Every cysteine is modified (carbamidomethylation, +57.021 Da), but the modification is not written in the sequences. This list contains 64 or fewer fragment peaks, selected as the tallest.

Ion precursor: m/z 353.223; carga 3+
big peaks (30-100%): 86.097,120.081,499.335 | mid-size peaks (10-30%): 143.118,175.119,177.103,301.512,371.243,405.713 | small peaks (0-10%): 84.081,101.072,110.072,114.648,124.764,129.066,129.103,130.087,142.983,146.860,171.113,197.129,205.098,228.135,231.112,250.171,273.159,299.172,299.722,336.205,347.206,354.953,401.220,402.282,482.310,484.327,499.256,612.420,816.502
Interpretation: AGLGFIPVRK
Match confidence: moderate, 70%
Other candidates: AGIGFIPVRK - very low, 30%
I/L variants: identical fragment masses.
Measured neutral mass: 1056.647 Da
Marked peaks, taking the likeliest candidate: 84.081 [imm. K-NH3], 86.097 [imm. L/I], 101.072 [a2], 120.081 [imm. F], 129.066 [b2], 129.103 [y1-H2O], 130.087 [y1-NH3], 143.118 [int(GL-CO)], 171.113 [int(GL)], 177.103 [int(GF-CO)], 197.129 [int(PV)], 205.098 [int(GF)], 228.135 [int(GLG)], 250.171 [y4++], 299.172 [b4], 402.282 [y3], 482.310 [y4-NH3], 499.335 [y4], 612.420 [y5], 816.502 [y7]

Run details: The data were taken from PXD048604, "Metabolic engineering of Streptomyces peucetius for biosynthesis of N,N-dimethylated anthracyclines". Origin (species): Streptomyces peucetius subsp. caesius. Digestion of the proteins employed trypsin. Instrument: Q Exactive HF (fragmentation by HCD).